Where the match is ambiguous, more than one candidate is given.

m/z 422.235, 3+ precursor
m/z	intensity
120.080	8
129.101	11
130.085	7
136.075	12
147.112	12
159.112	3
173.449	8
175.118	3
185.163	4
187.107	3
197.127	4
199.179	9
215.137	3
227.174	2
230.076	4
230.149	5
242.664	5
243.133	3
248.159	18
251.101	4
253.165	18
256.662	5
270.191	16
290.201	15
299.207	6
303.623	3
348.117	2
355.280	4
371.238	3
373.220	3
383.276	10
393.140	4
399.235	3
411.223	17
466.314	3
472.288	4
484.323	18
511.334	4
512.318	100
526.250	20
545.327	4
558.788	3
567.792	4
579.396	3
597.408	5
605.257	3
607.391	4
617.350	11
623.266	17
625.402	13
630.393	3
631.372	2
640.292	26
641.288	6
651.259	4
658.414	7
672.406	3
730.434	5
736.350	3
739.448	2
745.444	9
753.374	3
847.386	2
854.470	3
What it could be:
1. LRLEINDYTK | near certain, 99%
Elemental formula: C56H93N15O18; Share of listed intensity explained: 70%; Source protein: PTS system, N-acetylglucosamine-specific IIBC component (nagE, C0D227); Location: 440-449; Precursor neutral mass: 1263.683 Da; Order taken from the database: L1-R2
Peak assignments:
147.112  y1
248.159  y2
411.223  y3
526.250  y4
640.292  y5
753.374  y6
270.191  b2
383.276  b3
512.318  b4
256.662  b4++
625.402  b5
739.448  b6
854.470  b7
129.101  y1-H2O
130.085  y1-NH3
230.149  y2-H2O
623.266  y5-NH3
736.350  y6-NH3
567.792  y9-NH3++
253.165  b2-NH3
607.391  b5-H2O
355.280  a3
484.323  a4
597.408  a5
215.137  LE-CO internal
230.076  ND internal
243.133  LE internal
393.140  NDY internal
399.235  RLE internal
136.075  imm Y

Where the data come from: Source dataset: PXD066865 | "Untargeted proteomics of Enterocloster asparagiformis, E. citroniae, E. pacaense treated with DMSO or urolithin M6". The sample: material: cell lysate; treatment: vehicle (DMSO); time: 4 h. Protein digestion was performed with trypsin. Which instrument? Orbitrap Fusion.